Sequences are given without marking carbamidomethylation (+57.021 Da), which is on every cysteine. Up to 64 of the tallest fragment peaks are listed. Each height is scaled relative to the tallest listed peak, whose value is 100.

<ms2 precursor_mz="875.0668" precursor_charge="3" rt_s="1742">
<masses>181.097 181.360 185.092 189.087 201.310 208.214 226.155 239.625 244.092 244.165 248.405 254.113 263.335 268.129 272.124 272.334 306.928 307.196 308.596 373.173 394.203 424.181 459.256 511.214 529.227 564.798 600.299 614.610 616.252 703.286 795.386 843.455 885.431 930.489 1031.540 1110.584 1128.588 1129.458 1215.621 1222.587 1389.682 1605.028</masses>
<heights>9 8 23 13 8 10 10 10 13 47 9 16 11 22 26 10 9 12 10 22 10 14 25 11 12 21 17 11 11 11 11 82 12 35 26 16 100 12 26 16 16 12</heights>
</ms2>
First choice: STTTSSSSSSFSSSSSPTSPSSISQPK, probability 90%
Calculated monoisotopic mass: 2622.1780 Da
Mass error: +0.2 ppm
Backbone bonds with an ion: 9 of 26
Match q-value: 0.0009
Source protein: 5-demethoxyubiquinone hydroxylase, mitochondrial (COQ7, G0S9I3)
Organism: Chaetomium thermophilum
Observed mass: 2622.179 Da
Annotation:
y11+ 1128.588
y8+ 843.455
y2+ 244.165
y9+ 930.489
y12+ 1215.621
b3-H2O+ 272.124
y10+ 1031.540
y4+ 459.256
SP internal 185.092
b4-H2O+ 373.173
y11++ 564.798
PSSISQ internal 600.299
y11-H2O+ 1110.584
y14+ 1389.682
b2+ 189.087
b12-H2O+ 1129.458
y2-H2O+ 226.155

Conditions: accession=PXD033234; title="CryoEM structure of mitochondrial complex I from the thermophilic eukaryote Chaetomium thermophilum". Organism(s): Thermochaetoides thermophila. Sample details: material: purified mitochondrial complex I. Enzyme: trypsin. The spectra come from Orbitrap Fusion Lumos, and fragmentation was by HCD.